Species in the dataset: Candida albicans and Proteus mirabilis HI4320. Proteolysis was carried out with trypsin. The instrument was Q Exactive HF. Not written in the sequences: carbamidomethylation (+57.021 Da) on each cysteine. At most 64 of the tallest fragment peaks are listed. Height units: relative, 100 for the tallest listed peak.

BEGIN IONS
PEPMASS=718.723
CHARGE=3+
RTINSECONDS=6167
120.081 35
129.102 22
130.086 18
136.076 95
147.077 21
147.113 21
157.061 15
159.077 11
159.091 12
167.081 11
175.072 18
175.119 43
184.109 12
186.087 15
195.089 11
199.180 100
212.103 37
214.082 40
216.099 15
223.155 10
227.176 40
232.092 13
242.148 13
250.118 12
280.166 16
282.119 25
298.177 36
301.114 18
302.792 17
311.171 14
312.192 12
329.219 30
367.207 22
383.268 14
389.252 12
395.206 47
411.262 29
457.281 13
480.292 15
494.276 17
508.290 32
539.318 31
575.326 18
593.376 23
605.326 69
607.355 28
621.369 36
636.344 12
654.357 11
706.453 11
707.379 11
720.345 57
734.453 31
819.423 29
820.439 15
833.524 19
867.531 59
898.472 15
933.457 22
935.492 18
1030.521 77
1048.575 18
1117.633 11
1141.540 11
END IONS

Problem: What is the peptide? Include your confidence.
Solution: LILSGHIVYQPNVDSETLR
Conf.: 0.99
Alternative assignments: nothing close

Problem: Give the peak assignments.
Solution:
136.076  Imm-Y
175.119  y1
199.180  a2
227.176  b2
282.119  SGH internal
311.171  PNV internal
389.252  y3
395.206  LSGH internal
593.376  a6
605.326  y5
621.369  b6
720.345  y6
734.453  b7
819.423  y7
833.524  b8
933.457  y8
1030.521  y9
1141.540  y10-NH3

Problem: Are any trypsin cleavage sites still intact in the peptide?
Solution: Missed sites: 0.

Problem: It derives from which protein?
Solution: Cation efflux protein (PMI3521, B4EWB4, Proteus mirabilis), residues 247 to 265.